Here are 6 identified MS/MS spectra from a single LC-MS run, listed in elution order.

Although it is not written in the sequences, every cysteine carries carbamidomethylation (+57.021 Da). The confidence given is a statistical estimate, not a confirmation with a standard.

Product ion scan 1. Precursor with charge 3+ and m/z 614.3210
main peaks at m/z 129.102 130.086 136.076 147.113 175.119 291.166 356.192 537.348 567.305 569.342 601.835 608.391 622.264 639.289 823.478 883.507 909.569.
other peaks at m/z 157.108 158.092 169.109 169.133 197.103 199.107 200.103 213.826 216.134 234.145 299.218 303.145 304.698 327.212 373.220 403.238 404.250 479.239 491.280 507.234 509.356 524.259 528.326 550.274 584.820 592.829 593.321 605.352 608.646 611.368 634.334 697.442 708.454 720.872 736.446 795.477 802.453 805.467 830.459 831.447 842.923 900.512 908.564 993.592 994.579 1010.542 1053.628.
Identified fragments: 175.12 y1 | 373.22 y3 | 569.34 y5 | 697.44 y6 | 883.51 y8 | 601.84 y10 2+ | 842.92 y14 2+ | 524.26 b4 | 639.29 b5 | 157.11 y1-H2O | 158.09 y1-NH3 | 356.19 y3-NH3 | 592.83 y10-H2O 2+ | 593.32 y10-NH3 2+ | 197.10 b2-NH3 | 507.23 b4-NH3 | 622.26 b5-NH3 | 608.65 precursor-NH3 3+ | 199.11 PT internal | 136.08 immonium Y
Sequence: RGFYDYRGEKPVPTR
Match confidence: 99%
Other contenders: -

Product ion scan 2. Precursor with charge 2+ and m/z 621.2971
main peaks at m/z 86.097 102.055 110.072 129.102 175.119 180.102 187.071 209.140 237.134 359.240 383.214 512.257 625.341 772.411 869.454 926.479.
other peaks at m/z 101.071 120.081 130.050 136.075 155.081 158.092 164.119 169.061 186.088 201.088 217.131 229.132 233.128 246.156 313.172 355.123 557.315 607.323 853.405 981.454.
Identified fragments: 175.12 y1 | 246.16 y2 | 383.21 y3 | 512.26 y4 | 625.34 y5 | 313.17 y5 2+ | 772.41 y6 | 869.45 y7 | 926.48 y8 | 187.07 b2 | 158.09 y1-NH3 | 229.13 y2-NH3 | 169.06 b2-H2O | 355.12 b4-H2O | 102.06 a1 | 155.08 GP internal | 86.10 immonium L/I | 110.07 immonium H | 120.08 immonium F
Sequence: EGEGPFLEHAR
Match confidence: 99%
Other contenders: -

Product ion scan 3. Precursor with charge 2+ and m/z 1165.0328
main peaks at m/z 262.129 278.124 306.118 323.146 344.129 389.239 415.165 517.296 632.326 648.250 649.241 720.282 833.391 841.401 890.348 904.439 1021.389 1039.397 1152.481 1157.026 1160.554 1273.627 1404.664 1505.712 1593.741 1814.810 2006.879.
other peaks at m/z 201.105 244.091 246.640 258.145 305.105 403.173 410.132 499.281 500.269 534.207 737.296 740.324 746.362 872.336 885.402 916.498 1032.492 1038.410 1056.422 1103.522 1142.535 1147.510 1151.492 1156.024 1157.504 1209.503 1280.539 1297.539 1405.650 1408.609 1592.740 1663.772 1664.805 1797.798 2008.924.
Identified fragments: 389.24 y3 | 517.30 y4 | 632.33 y5 | 746.36 y6 | 833.39 y7 | 904.44 y8 | 1032.49 y9 | 1103.52 y10 | 1160.55 y11 | 1273.63 y12 | 1404.66 y13 | 1505.71 y14 | 1592.74 y15 | 1663.77 y16 | 2006.88 y19 | 323.15 b3 | 737.30 b7 | 1056.42 b10 | 1297.54 b13 | 258.15 y2-H2O | 499.28 y4-H2O | 500.27 y4-NH3 | 1142.54 y11-H2O | 306.12 b3-NH3 | 403.17 b4-NH3 | 534.21 b5-NH3 | 648.25 b6-H2O | 649.24 b6-NH3 | 720.28 b7-NH3 | 1038.41 b10-H2O | 1039.40 b10-NH3 | 1151.49 b11-H2O | 1152.48 b11-NH3 | 1209.50 b12-NH3 | 1280.54 b13-NH3 | 1408.61 b14-NH3 | 740.32 b15-NH3 2+ | 1156.02 precursor-H2O 2+ | 244.09 DQ internal | 415.17 PMDA internal
Sequence: QGHPMDASTMIGAQASNDQLEK
Match confidence: 99%
Other contenders: -

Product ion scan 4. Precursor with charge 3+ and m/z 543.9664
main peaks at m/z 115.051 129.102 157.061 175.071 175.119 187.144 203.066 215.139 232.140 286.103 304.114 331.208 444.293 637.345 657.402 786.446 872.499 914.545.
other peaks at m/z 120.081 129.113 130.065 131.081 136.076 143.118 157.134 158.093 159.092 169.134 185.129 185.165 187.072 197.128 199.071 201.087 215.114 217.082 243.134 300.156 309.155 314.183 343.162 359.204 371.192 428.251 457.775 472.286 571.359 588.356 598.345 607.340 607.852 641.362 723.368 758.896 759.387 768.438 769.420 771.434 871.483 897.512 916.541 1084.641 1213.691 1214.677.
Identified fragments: 175.12 y1 | 232.14 y2 | 331.21 y3 | 444.29 y4 | 657.40 y6 | 786.45 y7 | 914.55 y8 | 457.78 y8 2+ | 1084.64 y10 | 1213.69 y11 | 203.07 b2 | 304.11 b3 | 158.09 y1-NH3 | 215.11 y2-NH3 | 314.18 y3-NH3 | 768.44 y7-H2O | 769.42 y7-NH3 | 897.51 y8-NH3 | 598.35 y11-H2O 2+ | 286.10 b3-H2O | 175.07 a2 | 187.07 EG internal | 187.14 TL-CO internal | 197.13 TL-H2O internal | 199.07 DT-H2O internal | 215.14 TL internal | 217.08 DT internal | 243.13 LE internal | 300.16 LEG internal | 343.16 ENV internal | 428.25 EGLK internal | 129.11 immonium R
Sequence: SDTLEGLKENVIVGR
Match confidence: 99%
Other contenders: -

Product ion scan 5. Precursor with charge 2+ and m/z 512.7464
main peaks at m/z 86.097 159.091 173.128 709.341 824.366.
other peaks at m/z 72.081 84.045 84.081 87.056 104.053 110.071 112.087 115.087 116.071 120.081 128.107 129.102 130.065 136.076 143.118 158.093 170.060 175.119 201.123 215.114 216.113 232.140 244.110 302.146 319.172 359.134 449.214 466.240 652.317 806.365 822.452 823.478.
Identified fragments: 175.12 y1 | 232.14 y2 | 319.17 y3 | 466.24 y4 | 652.32 y5 | 709.34 y6 | 824.37 y7 | 201.12 b2 | 158.09 y1-NH3 | 215.11 y2-NH3 | 302.15 y3-NH3 | 449.21 y4-NH3 | 173.13 a2 | 216.11 GW-CO internal | 244.11 GW internal | 359.13 DGW internal | 86.10 immonium L/I | 112.09 immonium R-NH3 | 120.08 immonium F | 159.09 immonium W
Sequence: SLDGWFSGR
Match confidence: 99%
Other contenders: -

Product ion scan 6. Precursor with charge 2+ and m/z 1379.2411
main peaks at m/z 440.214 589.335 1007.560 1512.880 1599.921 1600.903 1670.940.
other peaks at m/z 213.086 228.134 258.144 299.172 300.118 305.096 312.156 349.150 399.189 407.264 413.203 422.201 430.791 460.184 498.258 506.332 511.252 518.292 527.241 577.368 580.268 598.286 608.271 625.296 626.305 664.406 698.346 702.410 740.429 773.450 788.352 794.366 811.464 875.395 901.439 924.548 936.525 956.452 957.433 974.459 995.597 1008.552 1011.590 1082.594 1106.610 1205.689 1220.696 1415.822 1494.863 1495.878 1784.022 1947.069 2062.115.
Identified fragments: 518.29 y5 | 589.34 y6 | 702.41 y7 | 773.45 y8 | 936.53 y9 | 1007.56 y10 | 1106.61 y11 | 1205.69 y12 | 1415.82 y14 | 1512.88 y15 | 1599.92 y16 | 1670.94 y17 | 1784.02 y18 | 1947.07 y19 | 399.19 b4 | 498.26 b5 | 626.31 b6 | 974.46 b9 | 258.14 y2-NH3 | 1494.86 y15-H2O | 1495.88 y15-NH3 | 794.37 b8-NH3 | 956.45 b9-H2O | 957.43 b9-NH3 | 213.09 PD internal | 228.13 VQ internal | 299.17 VQA internal | 300.12 SPD internal | 312.16 PDV internal | 349.15 ANY internal | 407.26 PPLV internal | 440.21 PDVQ internal | 506.33 PPLVV internal | 511.25 PDVQA internal | 577.37 PPLVVA internal | 625.30 PDVQAN internal
Sequence: VSPDVQANYLASPPLVVAYALAGSVQK
Match confidence: 99%
Other contenders: -

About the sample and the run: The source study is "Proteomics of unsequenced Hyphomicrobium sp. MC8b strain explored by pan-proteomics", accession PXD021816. The sample was sourced from Hyphomicrobium sp. MC8b. Sample details: strain: MC8b; material: cells; medium: mineral minimal medium; time: exponential phase; genome: PRJEB40967. Digested with trypsin. Measurements were performed with Q Exactive HF as the instrument.